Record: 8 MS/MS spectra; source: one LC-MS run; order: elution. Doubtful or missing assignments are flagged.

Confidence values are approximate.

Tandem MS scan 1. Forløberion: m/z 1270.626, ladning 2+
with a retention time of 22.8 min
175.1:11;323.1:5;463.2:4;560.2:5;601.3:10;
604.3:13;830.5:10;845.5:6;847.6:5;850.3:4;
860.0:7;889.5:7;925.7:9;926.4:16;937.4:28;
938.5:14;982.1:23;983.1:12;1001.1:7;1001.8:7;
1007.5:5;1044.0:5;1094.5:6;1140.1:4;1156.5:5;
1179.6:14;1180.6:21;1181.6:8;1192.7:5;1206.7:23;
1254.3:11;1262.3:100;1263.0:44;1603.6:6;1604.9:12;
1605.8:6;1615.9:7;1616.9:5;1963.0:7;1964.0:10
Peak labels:
ion	m/z
y1+	175.1
y9+	937.4
y11+	1180.6
y18+	1964.0
b8+	926.4
b5-NH3+	560.2
b9-H2O+	1007.5
y9+ M+1	938.5
y11+ M+1	1181.6
Shortlist: {"ERHPGSFDVVHVKDANGNSFATR": 0.90}
Bond coverage: 5 of 22

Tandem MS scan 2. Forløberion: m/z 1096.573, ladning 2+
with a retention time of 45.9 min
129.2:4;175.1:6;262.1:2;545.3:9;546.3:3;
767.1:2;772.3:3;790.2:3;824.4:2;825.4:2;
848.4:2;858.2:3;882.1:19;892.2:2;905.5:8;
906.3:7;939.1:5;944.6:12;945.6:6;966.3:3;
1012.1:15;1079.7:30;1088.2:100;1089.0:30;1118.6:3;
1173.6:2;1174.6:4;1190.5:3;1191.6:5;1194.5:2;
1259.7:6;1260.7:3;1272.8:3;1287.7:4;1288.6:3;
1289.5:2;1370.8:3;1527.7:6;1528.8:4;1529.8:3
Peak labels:
ion	m/z
y1+	175.1
y2+	262.1
y5+	545.3
y12+	1287.7
b8+	905.5
b11+	1190.5
b15++	824.4
b7-H2O+	772.3
b9-H2O+	944.6
b11-NH3+	1173.6
y5+ M+1	546.3
b9-H2O+ M+1	945.6
y12+ M+1	1288.6
Shortlist: {"NLRGVSYDGLDRSVDVAISR": 0.90}
Bond coverage: 5 of 19

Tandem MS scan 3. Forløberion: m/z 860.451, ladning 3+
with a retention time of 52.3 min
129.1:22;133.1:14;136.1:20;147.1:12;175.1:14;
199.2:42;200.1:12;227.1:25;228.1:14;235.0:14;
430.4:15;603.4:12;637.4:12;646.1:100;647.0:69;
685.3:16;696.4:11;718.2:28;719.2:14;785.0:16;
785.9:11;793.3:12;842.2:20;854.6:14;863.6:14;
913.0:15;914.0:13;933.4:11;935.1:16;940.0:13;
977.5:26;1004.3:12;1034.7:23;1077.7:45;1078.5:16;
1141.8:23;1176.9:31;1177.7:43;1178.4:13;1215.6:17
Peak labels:
ion	m/z
y1+	175.1
y5+	637.4
y7+	793.3
y12++	718.2
y14++	863.6
y15++	913.0
y16++	977.5
y18++	1077.7
y19++	1141.8
y20++	1176.9
b2+	227.1
a2+	199.2
immonium Y	136.1
Shortlist: {"ILAQSIEVYQRKEEVVGAEMMR": 0.90}
Bond coverage: 10 of 21

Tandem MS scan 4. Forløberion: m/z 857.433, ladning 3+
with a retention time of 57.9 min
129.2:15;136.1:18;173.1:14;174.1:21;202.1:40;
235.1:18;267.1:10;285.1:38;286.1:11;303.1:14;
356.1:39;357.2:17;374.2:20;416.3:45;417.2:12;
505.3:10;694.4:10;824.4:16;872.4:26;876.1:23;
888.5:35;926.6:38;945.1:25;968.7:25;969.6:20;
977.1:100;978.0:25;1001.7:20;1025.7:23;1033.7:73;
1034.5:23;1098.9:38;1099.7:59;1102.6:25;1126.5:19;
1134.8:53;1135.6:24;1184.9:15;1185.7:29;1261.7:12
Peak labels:
ion	m/z
y3+	416.3
y7+	888.5
y10+	1261.7
y14++	876.1
y15++	926.6
y16++	977.1
y17++	1033.7
y18++	1098.9
y20++	1184.9
b2+	202.1
b4+	374.2
b5+	505.3
y1-H2O+	129.2
b4-H2O+	356.1
a2+	174.1
y2-H2O+ or b3-H2O+	285.1
y2+ or b3+	303.1
y19++ or b20++	1134.8
y3+ M+1	417.2
Shortlist: {"NSTAMLTTFNEVNMKPIM[Oxidation]DLRK": 0.80, "NSTAMLTTFNEVNM[Oxidation]KPIMDLRK": 0.20}
The doubt is over which residue is modified.

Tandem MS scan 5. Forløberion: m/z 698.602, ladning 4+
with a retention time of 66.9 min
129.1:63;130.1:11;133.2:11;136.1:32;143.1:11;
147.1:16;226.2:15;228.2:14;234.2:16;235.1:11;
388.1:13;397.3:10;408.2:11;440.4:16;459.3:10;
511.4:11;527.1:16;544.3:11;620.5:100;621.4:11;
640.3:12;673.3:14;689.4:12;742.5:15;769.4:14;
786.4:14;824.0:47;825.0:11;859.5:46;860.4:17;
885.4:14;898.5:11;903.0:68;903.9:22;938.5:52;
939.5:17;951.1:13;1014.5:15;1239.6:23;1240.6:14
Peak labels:
ion	m/z
y1+	147.1
y2+	234.2
y3+	397.3
y4+	544.3
y5+	673.3
y6+	786.4
y7+	885.4
y8+	1014.5
y10+	1239.6
y10++	620.5
y12++	742.5
y13++	824.0
y14++	859.5
y15++	903.0
y16++	938.5
b2+	228.2
b3++	143.1
b5+	511.4
b6+	640.3
b7+	769.4
y1-H2O+	129.1
b8-H2O+	898.5
immonium Y	136.1
y10+ M+1	1240.6
Shortlist: {"VKGLIEEM[Oxidation]ASAYEDPKEVIEFYSK": 0.99}
Bond coverage: 19 of 23

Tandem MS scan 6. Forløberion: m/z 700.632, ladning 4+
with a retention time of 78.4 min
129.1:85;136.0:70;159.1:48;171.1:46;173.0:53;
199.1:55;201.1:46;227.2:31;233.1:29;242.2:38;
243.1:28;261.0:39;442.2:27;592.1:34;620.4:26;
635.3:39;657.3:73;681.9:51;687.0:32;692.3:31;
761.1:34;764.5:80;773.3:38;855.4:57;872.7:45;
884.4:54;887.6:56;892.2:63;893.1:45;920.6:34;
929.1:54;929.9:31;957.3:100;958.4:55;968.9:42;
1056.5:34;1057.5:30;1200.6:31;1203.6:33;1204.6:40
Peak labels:
ion	m/z
y5+	635.3
y6+	764.5
y11+	1203.6
y14++	773.3
y16++	872.7
b2+	171.1
b9+	957.3
b10+	1056.5
b19++	968.9
y1-H2O+	129.1
y2-H2O+	242.2
b9+ M+1	958.4
Shortlist: {"GLIGKEEDDVVVIKTPGGEVEFEVIK": 0.90}
Bond coverage: 8 of 25

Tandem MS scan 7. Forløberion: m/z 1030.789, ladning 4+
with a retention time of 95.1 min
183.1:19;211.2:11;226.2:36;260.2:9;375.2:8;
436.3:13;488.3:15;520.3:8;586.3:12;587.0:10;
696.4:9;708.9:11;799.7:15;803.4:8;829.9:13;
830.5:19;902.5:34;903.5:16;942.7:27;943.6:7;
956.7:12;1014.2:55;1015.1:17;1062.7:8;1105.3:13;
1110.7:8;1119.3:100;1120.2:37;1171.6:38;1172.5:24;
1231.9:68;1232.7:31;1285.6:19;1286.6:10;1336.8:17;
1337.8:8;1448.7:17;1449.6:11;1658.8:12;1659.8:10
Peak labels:
ion	m/z
y2+	260.2
y3+	375.2
y4+	488.3
y10+	1171.6
y10++	586.3
y11+	1285.6
y12+	1448.7
y14+	1658.8
y14++	829.9
y16++	942.7
y19++	1105.3
b4+	520.3
b7+	803.4
b8+	902.5
b14++	799.7
b16++	956.7
b17++	1014.2
b18++	1062.7
b18+++	708.9
b19++	1119.3
b21++	1231.9
b23++	1336.8
b2-H2O+	226.2
b8+ M+1	903.5
y10+ M+1	1172.5
y11+ M+1	1286.6
y12+ M+1	1449.6
y14+ M+1	1659.8
Shortlist: {"SRYIGPEVPKEDLIWQDPLPQPIYNPTEQDIIDLK": 0.90}
Bond coverage: 15 of 34

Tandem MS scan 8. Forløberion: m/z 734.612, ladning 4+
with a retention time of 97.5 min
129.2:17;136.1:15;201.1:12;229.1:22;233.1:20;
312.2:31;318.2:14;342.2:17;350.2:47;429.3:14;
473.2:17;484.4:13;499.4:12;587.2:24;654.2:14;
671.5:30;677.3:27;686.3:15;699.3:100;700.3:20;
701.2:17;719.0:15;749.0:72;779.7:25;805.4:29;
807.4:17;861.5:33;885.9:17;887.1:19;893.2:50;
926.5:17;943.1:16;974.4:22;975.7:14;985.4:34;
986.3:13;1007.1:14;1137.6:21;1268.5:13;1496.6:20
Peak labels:
ion	m/z
y2+	312.2
y5+	677.3
y7+	861.5
y8+	974.4
y9+	1137.6
y10+	1268.5
y12+	1496.6
y12++	749.0
y13++	805.4
y15++	926.5
y21+++	807.4
b5+	587.2
b6+	686.3
b8++	429.3
b9+	985.4
b9-H2O++	484.4
immonium Y	136.1
b9+ M+1	986.3
Shortlist: {"DRPM[Oxidation]AVNGQVEILPMMYLALSYDHR": 0.99}
Bond coverage: 14 of 24

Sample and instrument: Protease for the digest: trypsin. Instrument: Orbitrap Fusion (fragmentation by HCD). MS2 resolution: low (0.5 m/z tolerance).